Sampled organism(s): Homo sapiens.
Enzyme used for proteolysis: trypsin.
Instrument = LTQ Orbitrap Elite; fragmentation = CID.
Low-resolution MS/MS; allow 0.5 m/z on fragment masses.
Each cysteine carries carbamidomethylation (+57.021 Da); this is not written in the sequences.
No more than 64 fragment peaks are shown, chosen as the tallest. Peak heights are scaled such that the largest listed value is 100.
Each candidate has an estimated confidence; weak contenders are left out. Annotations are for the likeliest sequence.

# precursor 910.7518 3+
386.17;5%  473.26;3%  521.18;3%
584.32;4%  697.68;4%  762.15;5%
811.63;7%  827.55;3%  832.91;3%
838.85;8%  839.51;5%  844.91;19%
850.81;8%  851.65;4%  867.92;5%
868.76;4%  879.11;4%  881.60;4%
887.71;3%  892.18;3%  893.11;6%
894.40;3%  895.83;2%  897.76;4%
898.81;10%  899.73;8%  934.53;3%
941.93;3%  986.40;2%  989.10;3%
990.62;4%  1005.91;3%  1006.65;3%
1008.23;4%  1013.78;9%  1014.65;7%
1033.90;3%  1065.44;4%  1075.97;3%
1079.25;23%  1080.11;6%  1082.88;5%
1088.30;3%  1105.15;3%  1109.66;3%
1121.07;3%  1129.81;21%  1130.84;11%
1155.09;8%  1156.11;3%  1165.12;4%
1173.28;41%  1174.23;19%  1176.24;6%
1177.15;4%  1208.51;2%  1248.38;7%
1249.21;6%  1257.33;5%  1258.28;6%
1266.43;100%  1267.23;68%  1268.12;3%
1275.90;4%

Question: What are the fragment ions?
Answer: 1266.43: y20++ | 1173.28: y19++ | 1079.25: y17++ | 1129.81: y18++ | 844.91: b14++ | 1013.78: y16++ | 386.17: b3 | 867.92: y14++ | 584.32: y4 | 473.26: b4 | 827.55: y6 | 1208.51: b10

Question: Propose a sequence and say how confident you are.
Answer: AQWSTMCMLVELHTQSQDRFVY
P(correct): 99%
Not ruled out: none

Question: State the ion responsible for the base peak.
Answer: You are looking at y20++ at m/z 1266.43, which corresponds to the last 20 residues (WSTMCMLVELHTQSQDRFVY), charge 2+.